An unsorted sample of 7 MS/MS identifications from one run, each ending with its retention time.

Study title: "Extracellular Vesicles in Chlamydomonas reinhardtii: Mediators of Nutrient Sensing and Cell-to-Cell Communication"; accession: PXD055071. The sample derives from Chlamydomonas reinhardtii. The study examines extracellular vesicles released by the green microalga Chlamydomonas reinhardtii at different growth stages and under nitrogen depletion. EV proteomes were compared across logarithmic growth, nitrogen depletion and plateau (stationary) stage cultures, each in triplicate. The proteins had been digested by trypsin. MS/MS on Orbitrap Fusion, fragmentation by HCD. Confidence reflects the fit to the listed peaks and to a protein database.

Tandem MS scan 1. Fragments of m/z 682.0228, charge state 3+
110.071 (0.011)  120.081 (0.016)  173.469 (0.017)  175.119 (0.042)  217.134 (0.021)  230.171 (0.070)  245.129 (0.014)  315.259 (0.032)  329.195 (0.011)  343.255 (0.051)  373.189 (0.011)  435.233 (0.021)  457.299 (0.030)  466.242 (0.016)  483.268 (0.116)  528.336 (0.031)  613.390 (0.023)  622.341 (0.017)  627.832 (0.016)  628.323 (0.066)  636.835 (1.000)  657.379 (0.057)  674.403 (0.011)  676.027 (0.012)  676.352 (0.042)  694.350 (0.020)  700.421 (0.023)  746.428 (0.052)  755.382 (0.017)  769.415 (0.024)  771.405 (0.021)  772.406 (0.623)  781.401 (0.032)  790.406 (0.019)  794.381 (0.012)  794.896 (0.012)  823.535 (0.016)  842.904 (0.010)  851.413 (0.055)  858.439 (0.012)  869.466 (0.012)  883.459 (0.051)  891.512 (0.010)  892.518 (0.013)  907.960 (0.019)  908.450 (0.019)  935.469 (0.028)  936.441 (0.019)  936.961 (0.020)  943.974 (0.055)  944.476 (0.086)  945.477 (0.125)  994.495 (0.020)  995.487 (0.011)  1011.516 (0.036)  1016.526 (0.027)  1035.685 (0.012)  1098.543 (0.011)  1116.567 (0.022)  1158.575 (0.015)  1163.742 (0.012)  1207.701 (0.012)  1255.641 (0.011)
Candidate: [TMT6plex]-INAEDPFQNFRPGPGR
Probability correct: 0.99
Assignments: [(120.081, "immonium F"), (175.119, "y1"), (217.134, "int PF-CO"), (230.171, "cleaved tag"), (245.129, "int PF"), (315.259, "a1"), (329.195, "y3"), (343.255, "b1"), (373.189, "int PFQ"), (457.299, "b2"), (466.242, "y5-NH3"), (483.268, "y5"), (528.336, "b3"), (622.341, "y6-NH3"), (628.323, "y11-NH3++"), (636.835, "y11++"), (657.379, "b4"), (676.027, "precursor-H2O+++"), (676.352, "precursor-NH3+++"), (694.350, "y12++"), (755.382, "b5-NH3"), (769.415, "y7-NH3"), (772.406, "b5"), (781.401, "b11++"), (790.406, "int PFQNFR"), (794.381, "y14++"), (842.904, "y15-NH3++"), (851.413, "y15++"), (858.439, "b13++"), (869.466, "b6"), (883.459, "y8-NH3"), (935.469, "b15++"), (1011.516, "y9-NH3"), (1016.526, "b7"), (1158.575, "y10-NH3"), (1255.641, "y11-NH3")]
Recorded at 25.0 min

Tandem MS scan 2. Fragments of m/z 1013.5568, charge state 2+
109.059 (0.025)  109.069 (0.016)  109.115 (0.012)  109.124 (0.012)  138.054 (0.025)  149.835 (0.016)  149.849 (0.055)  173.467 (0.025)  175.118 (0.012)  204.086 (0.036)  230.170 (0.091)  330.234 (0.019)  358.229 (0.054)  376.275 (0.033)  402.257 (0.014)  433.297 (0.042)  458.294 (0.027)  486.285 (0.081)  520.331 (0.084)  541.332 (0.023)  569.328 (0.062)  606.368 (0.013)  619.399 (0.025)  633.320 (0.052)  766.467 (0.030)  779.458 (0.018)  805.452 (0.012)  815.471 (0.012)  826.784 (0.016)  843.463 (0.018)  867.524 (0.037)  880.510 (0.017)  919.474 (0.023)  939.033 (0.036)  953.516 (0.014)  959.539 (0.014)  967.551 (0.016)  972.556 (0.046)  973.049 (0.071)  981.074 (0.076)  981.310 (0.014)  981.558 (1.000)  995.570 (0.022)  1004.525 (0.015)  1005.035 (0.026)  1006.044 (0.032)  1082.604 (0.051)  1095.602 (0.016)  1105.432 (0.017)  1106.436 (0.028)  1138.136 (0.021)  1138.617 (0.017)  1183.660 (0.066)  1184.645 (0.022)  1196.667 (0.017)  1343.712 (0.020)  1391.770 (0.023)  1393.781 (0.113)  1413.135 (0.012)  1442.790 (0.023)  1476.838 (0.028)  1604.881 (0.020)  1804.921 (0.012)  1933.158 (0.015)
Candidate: [TMT6plex]-QQM[Oxidation]PITSQTFVSGK[TMT6plex]
Probability correct: 0.99
Assignments: [(230.170, "cleaved tag"), (330.234, "a1"), (358.229, "b1"), (376.275, "y1"), (433.297, "y2"), (458.294, "a2"), (486.285, "b2"), (520.331, "y3"), (569.328, "b3-CH4SO"), (619.399, "y4"), (633.320, "b3"), (766.467, "y5"), (779.458, "b5-CH4SO"), (843.463, "b5"), (867.524, "y6"), (880.510, "b6-CH4SO"), (981.558, "precursor-CH4SO++"), (995.570, "y7"), (1005.035, "precursor-NH3++"), (1082.604, "y8"), (1095.602, "b8-CH4SO"), (1183.660, "y9"), (1343.712, "b10-CH4SO"), (1393.781, "y11"), (1442.790, "b11-CH4SO"), (1604.881, "y13-CH4SO")]
Recorded at 19.9 min

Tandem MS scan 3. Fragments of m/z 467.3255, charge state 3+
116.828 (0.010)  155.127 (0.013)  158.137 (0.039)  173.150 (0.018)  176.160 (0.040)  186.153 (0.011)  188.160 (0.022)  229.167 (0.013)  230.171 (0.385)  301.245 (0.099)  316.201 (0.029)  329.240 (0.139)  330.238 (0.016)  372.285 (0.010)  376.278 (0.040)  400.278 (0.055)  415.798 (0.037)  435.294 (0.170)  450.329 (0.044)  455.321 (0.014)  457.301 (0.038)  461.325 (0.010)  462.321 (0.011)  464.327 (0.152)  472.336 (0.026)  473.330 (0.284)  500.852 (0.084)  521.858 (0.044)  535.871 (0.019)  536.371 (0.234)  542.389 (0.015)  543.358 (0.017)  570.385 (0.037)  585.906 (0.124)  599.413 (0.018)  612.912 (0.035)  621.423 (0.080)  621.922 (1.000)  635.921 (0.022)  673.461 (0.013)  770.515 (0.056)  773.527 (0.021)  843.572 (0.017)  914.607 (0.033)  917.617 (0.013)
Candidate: [TMT6plex]-VAGLK[TMT6plex]PK[TMT6plex]
Probability correct: 0.99
Assignments: [(230.171, "cleaved tag"), (301.245, "a1"), (329.240, "b1"), (372.285, "a2"), (376.278, "y1"), (400.278, "b2"), (415.798, "y3++"), (455.321, "b5-H2O++"), (457.301, "b3"), (461.325, "precursor-H2O+++"), (464.327, "b5++"), (472.336, "y4++"), (473.330, "y2"), (500.852, "y5++"), (536.371, "y6++"), (542.389, "a4"), (570.385, "b4"), (599.413, "int AGLK[TMT6plex]")]
Recorded at 16.8 min

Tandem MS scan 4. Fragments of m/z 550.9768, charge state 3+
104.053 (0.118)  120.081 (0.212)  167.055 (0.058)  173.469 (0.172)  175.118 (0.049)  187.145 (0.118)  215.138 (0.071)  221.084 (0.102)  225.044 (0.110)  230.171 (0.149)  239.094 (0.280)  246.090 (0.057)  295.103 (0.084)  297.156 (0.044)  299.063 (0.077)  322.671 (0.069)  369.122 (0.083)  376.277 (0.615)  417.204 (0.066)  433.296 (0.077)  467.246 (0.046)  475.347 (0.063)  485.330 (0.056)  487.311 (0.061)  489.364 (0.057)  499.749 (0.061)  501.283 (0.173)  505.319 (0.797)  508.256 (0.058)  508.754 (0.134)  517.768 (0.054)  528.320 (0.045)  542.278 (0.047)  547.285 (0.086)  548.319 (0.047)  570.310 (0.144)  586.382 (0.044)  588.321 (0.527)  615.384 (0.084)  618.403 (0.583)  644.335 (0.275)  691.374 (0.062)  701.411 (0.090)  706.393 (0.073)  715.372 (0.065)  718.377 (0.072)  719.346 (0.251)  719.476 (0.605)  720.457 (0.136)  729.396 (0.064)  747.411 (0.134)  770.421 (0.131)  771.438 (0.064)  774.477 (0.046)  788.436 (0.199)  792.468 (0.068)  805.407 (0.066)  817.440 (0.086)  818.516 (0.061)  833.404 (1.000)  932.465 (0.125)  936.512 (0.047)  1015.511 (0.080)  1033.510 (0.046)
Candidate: [TMT6plex]-EAASMNVTLEK[TMT6plex]
Probability correct: 0.99
Assignments: [(104.053, "immonium M"), (187.145, "int TL-CO"), (215.138, "int TL"), (230.171, "cleaved tag"), (246.090, "int MN"), (376.277, "y1"), (487.311, "y2-H2O"), (501.283, "b3"), (505.319, "y2"), (570.310, "b4-H2O"), (588.321, "b4"), (618.403, "y3"), (719.346, "b5"), (805.407, "a6"), (818.516, "y5"), (833.404, "b6"), (932.465, "b7"), (1015.511, "b8-H2O"), (1033.510, "b8")]
Recorded at 20.7 min

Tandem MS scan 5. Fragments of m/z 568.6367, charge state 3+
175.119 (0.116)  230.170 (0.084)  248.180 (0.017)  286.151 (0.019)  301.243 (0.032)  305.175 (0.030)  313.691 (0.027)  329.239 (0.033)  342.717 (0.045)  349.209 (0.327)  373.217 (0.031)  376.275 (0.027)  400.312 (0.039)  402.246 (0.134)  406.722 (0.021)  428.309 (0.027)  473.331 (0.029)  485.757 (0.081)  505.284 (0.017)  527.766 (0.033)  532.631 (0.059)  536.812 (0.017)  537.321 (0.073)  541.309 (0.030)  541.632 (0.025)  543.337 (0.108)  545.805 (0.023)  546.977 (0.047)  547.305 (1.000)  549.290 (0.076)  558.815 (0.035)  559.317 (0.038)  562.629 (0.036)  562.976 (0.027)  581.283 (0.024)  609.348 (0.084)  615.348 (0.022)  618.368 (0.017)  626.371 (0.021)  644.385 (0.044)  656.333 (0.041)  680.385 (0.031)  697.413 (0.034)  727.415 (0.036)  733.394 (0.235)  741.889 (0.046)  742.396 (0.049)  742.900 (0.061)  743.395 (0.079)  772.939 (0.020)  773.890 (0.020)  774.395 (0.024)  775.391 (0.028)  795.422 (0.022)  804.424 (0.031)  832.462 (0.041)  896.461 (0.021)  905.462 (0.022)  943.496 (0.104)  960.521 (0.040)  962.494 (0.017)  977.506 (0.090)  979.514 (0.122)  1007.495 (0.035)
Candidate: [TMT6plex]-VVDTM[Oxidation]TDAPRPTR
Probability correct: 0.99
Assignments: [(175.119, "y1"), (230.170, "cleaved tag"), (301.243, "a1"), (305.175, "y5-NH3++"), (313.691, "y5++"), (329.239, "b1"), (349.209, "y6++"), (373.217, "y3"), (400.312, "a2"), (406.722, "y7++"), (428.309, "b2"), (543.337, "b3"), (547.305, "precursor-CH4SO+++"), (549.290, "y10-CH4SO++"), (562.629, "precursor-H2O+++"), (581.283, "y10++"), (609.348, "y5-NH3"), (626.371, "y5"), (644.385, "b4"), (680.385, "y6-NH3"), (697.413, "y6"), (727.415, "b5-CH4SO"), (795.422, "y7-NH3"), (896.461, "y8-NH3"), (943.496, "b7-CH4SO"), (1007.495, "b7")]
Recorded at 9.7 min

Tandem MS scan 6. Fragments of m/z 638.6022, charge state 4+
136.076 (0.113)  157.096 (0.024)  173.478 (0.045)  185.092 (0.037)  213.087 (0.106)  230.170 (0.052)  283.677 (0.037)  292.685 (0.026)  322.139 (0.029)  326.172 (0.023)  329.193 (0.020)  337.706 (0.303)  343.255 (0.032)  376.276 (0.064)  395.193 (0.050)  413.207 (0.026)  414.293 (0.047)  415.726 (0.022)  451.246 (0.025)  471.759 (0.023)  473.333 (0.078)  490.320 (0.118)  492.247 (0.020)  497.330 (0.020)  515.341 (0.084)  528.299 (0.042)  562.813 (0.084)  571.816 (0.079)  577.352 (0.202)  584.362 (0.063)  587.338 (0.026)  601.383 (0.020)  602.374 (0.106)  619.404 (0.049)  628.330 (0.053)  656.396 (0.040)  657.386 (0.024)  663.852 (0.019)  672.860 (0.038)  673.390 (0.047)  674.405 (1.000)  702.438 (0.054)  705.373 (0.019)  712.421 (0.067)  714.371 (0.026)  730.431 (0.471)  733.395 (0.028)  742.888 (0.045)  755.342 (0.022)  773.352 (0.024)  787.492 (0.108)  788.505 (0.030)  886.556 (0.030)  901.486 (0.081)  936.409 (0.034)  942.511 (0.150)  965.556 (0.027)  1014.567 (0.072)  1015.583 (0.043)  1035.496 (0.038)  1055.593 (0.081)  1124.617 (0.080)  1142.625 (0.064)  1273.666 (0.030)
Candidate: [TMT6plex]-LATSQPDLSMATGYVIPSNK[TMT6plex]
Probability correct: 0.99
Assignments: [(136.076, "immonium Y"), (157.096, "int PS-CO"), (185.092, "int PS"), (213.087, "int PD"), (230.170, "cleaved tag"), (322.139, "int TGY"), (326.172, "int PDL"), (329.193, "y4-NH3++"), (337.706, "y4++"), (343.255, "b1"), (376.276, "y1"), (413.207, "int PDLS"), (414.293, "b2"), (490.320, "y2"), (497.330, "b3-H2O"), (515.341, "b3"), (577.352, "y3"), (584.362, "b4-H2O"), (602.374, "b4"), (656.396, "y4-H2O"), (674.405, "y4"), (702.438, "a5"), (712.421, "b5-H2O"), (730.431, "b5"), (787.492, "y5"), (886.556, "y6"), (942.511, "b7"), (1055.593, "b8"), (1124.617, "b9-H2O"), (1142.625, "b9"), (1273.666, "b10")]
Recorded at 30.4 min

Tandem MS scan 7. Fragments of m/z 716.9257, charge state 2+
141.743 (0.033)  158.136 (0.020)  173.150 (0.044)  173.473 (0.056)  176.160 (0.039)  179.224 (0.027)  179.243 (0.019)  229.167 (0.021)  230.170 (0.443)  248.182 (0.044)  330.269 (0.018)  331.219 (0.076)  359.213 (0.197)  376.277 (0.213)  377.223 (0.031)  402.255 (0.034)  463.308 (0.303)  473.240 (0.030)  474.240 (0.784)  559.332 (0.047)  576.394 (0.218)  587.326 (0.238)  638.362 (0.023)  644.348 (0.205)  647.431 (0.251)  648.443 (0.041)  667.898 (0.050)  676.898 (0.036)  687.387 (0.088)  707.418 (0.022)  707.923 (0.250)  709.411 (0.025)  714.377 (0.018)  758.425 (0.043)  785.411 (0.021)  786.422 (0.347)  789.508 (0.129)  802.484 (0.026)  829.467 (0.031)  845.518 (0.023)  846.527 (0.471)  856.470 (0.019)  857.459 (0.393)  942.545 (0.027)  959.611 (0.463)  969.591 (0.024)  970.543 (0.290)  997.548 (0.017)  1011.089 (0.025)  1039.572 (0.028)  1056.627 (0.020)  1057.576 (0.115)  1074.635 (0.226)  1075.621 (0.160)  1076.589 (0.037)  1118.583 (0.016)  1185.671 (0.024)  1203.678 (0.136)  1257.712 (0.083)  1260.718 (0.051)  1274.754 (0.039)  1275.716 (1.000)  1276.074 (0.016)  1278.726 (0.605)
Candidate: [TMT6plex]-EDLGAAALSK[TMT6plex]
Probability correct: 0.99
Assignments: [(230.170, "cleaved tag"), (331.219, "a1"), (359.213, "b1"), (376.277, "y1"), (463.308, "y2"), (474.240, "b2"), (559.332, "a3"), (576.394, "y3"), (587.326, "b3"), (644.348, "b4"), (647.431, "y4"), (707.923, "precursor-H2O++"), (758.425, "a6"), (786.422, "b6"), (789.508, "y6"), (829.467, "a7"), (846.527, "y7"), (857.459, "b7"), (942.545, "a8"), (959.611, "y8"), (970.543, "b8"), (1039.572, "b9-H2O"), (1056.627, "y9-H2O"), (1057.576, "b9"), (1074.635, "y9")]
Recorded at 20.2 min